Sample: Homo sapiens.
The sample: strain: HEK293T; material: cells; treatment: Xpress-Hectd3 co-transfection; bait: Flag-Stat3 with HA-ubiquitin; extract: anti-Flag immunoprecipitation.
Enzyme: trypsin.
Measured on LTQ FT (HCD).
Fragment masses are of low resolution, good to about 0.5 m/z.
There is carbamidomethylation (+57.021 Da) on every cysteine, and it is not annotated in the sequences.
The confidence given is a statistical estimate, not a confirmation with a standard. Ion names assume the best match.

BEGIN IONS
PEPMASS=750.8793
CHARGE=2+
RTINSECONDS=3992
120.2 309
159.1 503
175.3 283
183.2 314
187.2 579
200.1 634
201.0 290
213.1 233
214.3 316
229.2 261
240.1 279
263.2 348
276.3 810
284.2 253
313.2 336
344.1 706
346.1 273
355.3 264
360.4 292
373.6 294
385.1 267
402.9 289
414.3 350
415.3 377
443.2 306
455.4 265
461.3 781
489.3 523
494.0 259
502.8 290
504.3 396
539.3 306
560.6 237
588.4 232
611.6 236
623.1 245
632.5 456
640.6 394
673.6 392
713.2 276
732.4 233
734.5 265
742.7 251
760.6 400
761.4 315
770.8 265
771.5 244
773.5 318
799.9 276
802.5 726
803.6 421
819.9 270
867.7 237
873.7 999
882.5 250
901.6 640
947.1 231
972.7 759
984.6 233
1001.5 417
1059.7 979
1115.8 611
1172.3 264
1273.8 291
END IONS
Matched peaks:
| m/z | ion |
|---|---|
| 175.3 | y1 |
| 276.3 | y2 |
| 504.3 | y4 |
| 632.5 | y5 |
| 760.6 | y6 |
| 873.7 | y7 |
| 1001.5 | y8 |
| 1115.8 | y9 |
| 200.1 | b2 |
| 984.6 | y8-17 |
| 183.2 | b2-17 |
| 159.1 | W immonium |
Match: AQWNQLQQLDTR
Confidence: near certain, 99%
Modifications: none
Calculated mass: 1499.7481 Da
Bond coverage: 9 of 11
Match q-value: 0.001